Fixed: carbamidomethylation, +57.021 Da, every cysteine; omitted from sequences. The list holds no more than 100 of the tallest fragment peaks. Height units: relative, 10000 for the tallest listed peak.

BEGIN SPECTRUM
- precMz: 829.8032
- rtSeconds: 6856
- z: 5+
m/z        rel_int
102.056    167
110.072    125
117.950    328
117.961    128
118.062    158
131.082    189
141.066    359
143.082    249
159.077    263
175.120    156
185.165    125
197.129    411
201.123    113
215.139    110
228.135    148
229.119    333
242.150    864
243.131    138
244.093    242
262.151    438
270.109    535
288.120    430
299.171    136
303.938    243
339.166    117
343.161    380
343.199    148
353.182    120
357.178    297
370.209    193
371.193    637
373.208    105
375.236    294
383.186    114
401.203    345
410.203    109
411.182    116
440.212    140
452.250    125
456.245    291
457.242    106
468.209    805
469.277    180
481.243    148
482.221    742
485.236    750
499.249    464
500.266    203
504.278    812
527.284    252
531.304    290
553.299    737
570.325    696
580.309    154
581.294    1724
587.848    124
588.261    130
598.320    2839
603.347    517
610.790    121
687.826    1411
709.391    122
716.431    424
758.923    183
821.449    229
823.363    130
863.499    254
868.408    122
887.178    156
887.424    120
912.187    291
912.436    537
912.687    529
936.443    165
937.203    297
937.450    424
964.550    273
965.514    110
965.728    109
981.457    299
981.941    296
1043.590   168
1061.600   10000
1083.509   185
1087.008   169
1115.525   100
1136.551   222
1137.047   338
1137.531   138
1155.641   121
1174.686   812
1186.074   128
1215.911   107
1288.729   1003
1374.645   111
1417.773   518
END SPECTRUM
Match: GTELVTSLTSVLHDDKEFPNPEVFDPGHFLDENGNFK - high
Mods: none
Elemental formula: C186H274N46O62
Precursor mass error: +2.3 ppm
Intensity explained: 13%
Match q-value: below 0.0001
Protein match: Cytochrome P450 2C55 (Cyp2c55, Q9D816)
Species: Mus musculus
Peak assignments: 102.06 -> imm E; 110.07 -> imm H; 131.08 -> a_2; 141.07 -> b_2-H2O; 159.08 -> b_2; 270.11 -> b_3-H2O; 288.12 -> b_3; 373.21 -> a_4; 401.20 -> b_4; 610.79 -> y_10^2; 687.83 -> y_12^2; 823.36 -> y_7; 868.41 -> y_15^2; 936.44 -> y_8; 981.46 -> y_17^2; 1083.51 -> y_9; 1087.01 -> y_19^2; 1115.53 -> y_29^3; 1215.91 -> y_32^3; 1374.65 -> y_12

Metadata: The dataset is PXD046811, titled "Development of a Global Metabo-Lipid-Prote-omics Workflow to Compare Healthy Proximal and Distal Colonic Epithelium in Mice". Sample origin: Mus musculus. Recorded for this sample: genotype: wild type; health: healthy. Proteins were subjected to digestion with trypsin. Spectra from Q Exactive HF-X, fragmentation method HCD.